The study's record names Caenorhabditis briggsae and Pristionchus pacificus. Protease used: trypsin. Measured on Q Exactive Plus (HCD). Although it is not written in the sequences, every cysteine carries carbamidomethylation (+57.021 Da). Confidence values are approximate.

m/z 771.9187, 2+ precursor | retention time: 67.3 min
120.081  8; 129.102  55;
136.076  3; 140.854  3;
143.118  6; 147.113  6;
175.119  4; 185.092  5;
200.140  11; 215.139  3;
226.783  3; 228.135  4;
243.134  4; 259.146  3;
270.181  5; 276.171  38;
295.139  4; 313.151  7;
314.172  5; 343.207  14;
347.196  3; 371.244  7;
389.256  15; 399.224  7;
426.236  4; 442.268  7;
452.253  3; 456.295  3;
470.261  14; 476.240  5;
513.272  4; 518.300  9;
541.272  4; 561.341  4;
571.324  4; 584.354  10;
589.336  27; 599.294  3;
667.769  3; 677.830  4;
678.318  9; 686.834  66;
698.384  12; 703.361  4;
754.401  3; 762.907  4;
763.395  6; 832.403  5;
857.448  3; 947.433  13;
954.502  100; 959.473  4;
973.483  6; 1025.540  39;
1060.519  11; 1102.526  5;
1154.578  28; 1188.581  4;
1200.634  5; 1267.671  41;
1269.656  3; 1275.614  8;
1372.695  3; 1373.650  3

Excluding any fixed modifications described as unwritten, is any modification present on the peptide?
Negative.

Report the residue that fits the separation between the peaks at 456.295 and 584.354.
The separation is 128.059, consistent with glutamine (Q) at residue mass 128.059.

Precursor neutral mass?
1541.823 Da; that is (m/z − 1.00728) times 2.

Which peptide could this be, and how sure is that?
1. FKLEAPTGDQLPAR - almost certain

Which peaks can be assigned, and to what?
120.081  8 [imm. F]; 129.102  55 [unassigned];
136.076  3 [unassigned]; 140.854  3 [unassigned];
143.118  6 [unassigned]; 147.113  6 [unassigned];
175.119  4 [y1]; 185.092  5 [unassigned];
200.140  11 [unassigned]; 215.139  3 [int LE-28];
226.783  3 [unassigned]; 228.135  4 [unassigned];
243.134  4 [int LE]; 259.146  3 [b2-17];
270.181  5 [unassigned]; 276.171  38 [b2];
295.139  4 [unassigned]; 313.151  7 [unassigned];
314.172  5 [int LEA]; 343.207  14 [y3];
347.196  3 [unassigned]; 371.244  7 [b3-18];
389.256  15 [b3]; 399.224  7 [unassigned];
426.236  4 [unassigned]; 442.268  7 [int KLEA];
452.253  3 [unassigned]; 456.295  3 [y4];
470.261  14 [unassigned]; 476.240  5 [unassigned];
513.272  4 [y10(2+)]; 518.300  9 [b4];
541.272  4 [unassigned]; 561.341  4 [a5];
571.324  4 [b5-18]; 584.354  10 [y5];
589.336  27 [b5]; 599.294  3 [unassigned];
667.769  3 [unassigned]; 677.830  4 [unassigned];
678.318  9 [unassigned]; 686.834  66 [unassigned];
698.384  12 [y13(2+)]; 703.361  4 [unassigned];
754.401  3 [unassigned]; 762.907  4 [prec-18(2+)];
763.395  6 [prec-17(2+)]; 832.403  5 [unassigned];
857.448  3 [y8]; 947.433  13 [unassigned];
954.502  100 [y9]; 959.473  4 [b9];
973.483  6 [unassigned]; 1025.540  39 [y10];
1060.519  11 [unassigned]; 1102.526  5 [unassigned];
1154.578  28 [y11]; 1188.581  4 [unassigned];
1200.634  5 [b11]; 1267.671  41 [y12];
1269.656  3 [unassigned]; 1275.614  8 [unassigned];
1372.695  3 [unassigned]; 1373.650  3 [unassigned]

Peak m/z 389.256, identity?
Peak m/z 389.256 -> b3: the first 3 residues (FKL), charge 1+.

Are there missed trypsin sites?
1 (after K2).